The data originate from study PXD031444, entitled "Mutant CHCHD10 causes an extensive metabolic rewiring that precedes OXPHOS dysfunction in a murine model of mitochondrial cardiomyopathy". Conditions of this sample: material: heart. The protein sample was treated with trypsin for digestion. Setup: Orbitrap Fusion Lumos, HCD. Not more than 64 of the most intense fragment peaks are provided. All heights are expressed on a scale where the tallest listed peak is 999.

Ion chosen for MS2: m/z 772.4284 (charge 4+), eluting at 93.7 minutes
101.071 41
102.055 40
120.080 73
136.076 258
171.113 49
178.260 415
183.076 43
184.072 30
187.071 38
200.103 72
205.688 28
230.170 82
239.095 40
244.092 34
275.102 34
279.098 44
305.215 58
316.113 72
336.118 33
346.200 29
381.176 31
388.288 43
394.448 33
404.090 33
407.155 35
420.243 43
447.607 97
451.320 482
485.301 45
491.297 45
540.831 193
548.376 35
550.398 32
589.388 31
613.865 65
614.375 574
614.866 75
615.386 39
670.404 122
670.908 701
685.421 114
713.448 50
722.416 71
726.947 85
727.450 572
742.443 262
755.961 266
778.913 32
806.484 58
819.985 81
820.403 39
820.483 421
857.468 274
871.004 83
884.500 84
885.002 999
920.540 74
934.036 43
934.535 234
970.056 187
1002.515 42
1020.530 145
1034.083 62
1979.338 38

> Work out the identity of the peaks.
immonium Q 101.071 | immonium E 102.055 | immonium F 120.080 | immonium Y 136.076 | int. LG 171.113 | int. GE 187.071 | int. AQ 200.103 | int. DGA 244.092 | int. YD 279.098 | tag ion 305.215 | int. GEE 316.113 | int. YDG 336.118 | int. QYD 407.155 | b1 420.243 | y1 451.320 | b3++ 491.297 | b4++ 540.831 | b6++ 670.908 | y3 685.421 | b7++ 727.450 | y4 742.443 | b8++ 755.961 | b9++ 820.483 | y5 857.468 | b10++ 885.002 | b11++ 934.535 | b12++ 970.056 | y6-H2O 1002.515 | y6 1020.530 | b13++ 1034.083

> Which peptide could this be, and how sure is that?
[+304.2071]-DEK[+304.2071]VFLLGEEVAQYDGAYK[+304.2071]
Confidence: high, 99%

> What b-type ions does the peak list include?
b1, b3, b4, b6, b7, b8, b9, b10, b11, b12 and b13.

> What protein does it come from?
Pyruvate dehydrogenase E1 component subunit beta, mitochondrial (Pdhb, Q9D051), residues 50 to 68.

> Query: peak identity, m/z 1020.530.
That peak, m/z 1020.530, is y6: the last 6 residues (YDGAYK), charge 1+.

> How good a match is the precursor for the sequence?
Using the theoretical m/z of 772.4271, one obtains an error of +1.7 ppm.